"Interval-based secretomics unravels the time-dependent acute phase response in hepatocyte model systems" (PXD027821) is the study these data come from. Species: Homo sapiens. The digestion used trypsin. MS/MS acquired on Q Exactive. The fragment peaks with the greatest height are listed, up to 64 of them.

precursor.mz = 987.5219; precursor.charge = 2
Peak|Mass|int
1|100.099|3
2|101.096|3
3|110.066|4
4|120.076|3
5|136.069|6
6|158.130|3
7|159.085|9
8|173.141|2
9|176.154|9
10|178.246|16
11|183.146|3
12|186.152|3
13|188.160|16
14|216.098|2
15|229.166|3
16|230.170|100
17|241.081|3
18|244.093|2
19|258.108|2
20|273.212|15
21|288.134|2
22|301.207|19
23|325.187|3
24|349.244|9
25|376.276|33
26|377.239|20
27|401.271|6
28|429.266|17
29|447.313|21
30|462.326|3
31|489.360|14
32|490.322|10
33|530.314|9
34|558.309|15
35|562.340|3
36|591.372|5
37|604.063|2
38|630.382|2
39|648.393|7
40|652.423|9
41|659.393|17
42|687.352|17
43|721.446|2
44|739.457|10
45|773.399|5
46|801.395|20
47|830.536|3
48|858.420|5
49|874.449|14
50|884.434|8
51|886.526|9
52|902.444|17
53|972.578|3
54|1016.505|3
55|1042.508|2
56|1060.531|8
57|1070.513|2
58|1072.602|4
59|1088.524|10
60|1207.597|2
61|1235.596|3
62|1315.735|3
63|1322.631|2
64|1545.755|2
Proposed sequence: (tmt)-AQEENTWFSYLK(tmt), 0.99
Chemical formula: C86[13C]8H138N18[15N]2O26
Precursor error: -0.4 ppm
Intensity explained: 65%
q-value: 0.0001
Source protein: Soluble calcium-activated nucleotidase 1 (CANT1, Q8WVQ1)
Protein positions: 119-130
Organism: Homo sapiens
Interpreted peaks: internal-NT 216.098, intact tag 230.170, internal-EN 244.093, internal-QE 258.108, a1 273.212, internal-TW 288.134, b1 301.207, y1 376.276, a2 401.271, b2 429.266, y2 489.360, a3 530.314, b3 558.309, y3 652.423, b4 687.352, y4-H2O 721.446, y4 739.457, y10(2+) 773.399, b5 801.395, a6 874.449, b6-H2O 884.434, y5 886.526, b6 902.444, a7 1060.531, b7-H2O 1070.513, y6 1072.602, b7 1088.524, a8 1207.597, b8 1235.596, b9 1322.631